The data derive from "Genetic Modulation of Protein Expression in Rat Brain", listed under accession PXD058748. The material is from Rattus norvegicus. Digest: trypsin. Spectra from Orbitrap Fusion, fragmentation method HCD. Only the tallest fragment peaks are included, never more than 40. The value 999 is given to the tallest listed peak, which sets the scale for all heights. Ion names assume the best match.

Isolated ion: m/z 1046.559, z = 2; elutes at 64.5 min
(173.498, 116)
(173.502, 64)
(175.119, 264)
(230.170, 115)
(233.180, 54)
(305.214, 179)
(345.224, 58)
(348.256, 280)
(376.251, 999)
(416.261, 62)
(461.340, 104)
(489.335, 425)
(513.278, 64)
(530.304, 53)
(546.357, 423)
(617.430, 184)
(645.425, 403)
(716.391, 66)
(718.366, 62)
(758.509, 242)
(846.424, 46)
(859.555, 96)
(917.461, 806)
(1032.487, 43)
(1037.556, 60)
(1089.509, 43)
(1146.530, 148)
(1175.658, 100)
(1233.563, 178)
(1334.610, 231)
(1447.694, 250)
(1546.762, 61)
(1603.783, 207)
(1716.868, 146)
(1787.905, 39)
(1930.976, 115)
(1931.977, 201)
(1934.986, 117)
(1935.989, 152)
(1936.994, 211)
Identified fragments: 175.119 (y1+ +R) | 345.224 (y3+ +AV) | 416.261 (y4+ +A) | 530.304 (y5+ +N) | 718.366 (y7+ +GM) | 846.424 (y8+ +Q) | 917.461 (y9+ +A) | 1032.487 (y10+ +D) | 1089.509 (y11+ +G) | 1146.530 (y12+ +G) | 1233.563 (y13+ +S) | 1334.610 (y14+ +T) | 1447.694 (y15+ +L) | 1546.762 (y16+ +V) | 1603.783 (y17+ +G) | 1716.868 (y18+ +I) | 376.251 (b1+ +(+304.21)-A) | 489.335 (b2+ +I) | 546.357 (b3+ +G) | 645.425 (b4+ +V) | 758.509 (b5+ +L) | 859.555 (b6+ +T) | 1175.658 (b10+) | 513.278 (y5-NH3+) | 348.256 (a1+) | 461.340 (a2+) | 617.430 (a4+) | 1037.556 (precursor-H2O++) | 305.214 (tag ion)
Peptide: (+304.21)-AIGVLTSGGDAQGMNAAVR (confidence 0.99)
Elemental formula: C81[13C]7H151N25[15N]2O29S; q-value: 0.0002; Precursor neutral mass: 2091.103 Da; Order taken from the database: G13-M14, A17-V18